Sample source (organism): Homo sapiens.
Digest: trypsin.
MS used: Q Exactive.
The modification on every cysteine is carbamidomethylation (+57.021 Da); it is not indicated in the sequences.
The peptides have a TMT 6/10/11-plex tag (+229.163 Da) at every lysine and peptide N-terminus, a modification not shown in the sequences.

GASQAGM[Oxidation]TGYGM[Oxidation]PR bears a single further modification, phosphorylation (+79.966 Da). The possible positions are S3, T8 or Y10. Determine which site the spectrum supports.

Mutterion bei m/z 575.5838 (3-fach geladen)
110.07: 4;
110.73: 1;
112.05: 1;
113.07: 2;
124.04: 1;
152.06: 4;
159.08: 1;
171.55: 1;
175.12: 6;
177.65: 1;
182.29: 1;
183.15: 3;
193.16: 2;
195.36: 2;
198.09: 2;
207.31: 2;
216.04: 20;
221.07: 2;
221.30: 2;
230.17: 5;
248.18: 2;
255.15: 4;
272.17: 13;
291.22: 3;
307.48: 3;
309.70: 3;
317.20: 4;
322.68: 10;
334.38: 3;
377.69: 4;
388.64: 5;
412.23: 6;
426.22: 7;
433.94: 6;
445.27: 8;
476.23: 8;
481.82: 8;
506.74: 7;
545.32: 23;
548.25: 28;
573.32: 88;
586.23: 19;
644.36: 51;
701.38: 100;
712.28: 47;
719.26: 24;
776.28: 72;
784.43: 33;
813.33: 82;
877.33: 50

Y10 is the site: GASQAGM[Oxidation]TGY[Phospho]GM[Oxidation]PR. The observation of y6²⁺ at 388.64, y5 at 719.26 and y6 at 776.28 is consistent with Y10 and inconsistent with T8. The assignment to Y10 agrees with b4 at 573.32, b6 at 701.38 and y6 at 776.28, while the assignment to S3 does not.

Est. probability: 99%
Annotated peaks:
175.12 → y1
272.17 → y2
476.23 → y4
719.26 → y5
776.28 → y6
388.64 → y6²⁺
877.33 → y7
445.27 → b3
573.32 → b4
644.36 → b5
701.38 → b6
255.15 → y2-NH3
412.23 → y4-CH4SO
712.28 → y6-CH4SO
813.33 → y7-CH4SO
545.32 → a4
159.08 → internal AS
216.04 → imm(Y(ph))
230.17 → tag ion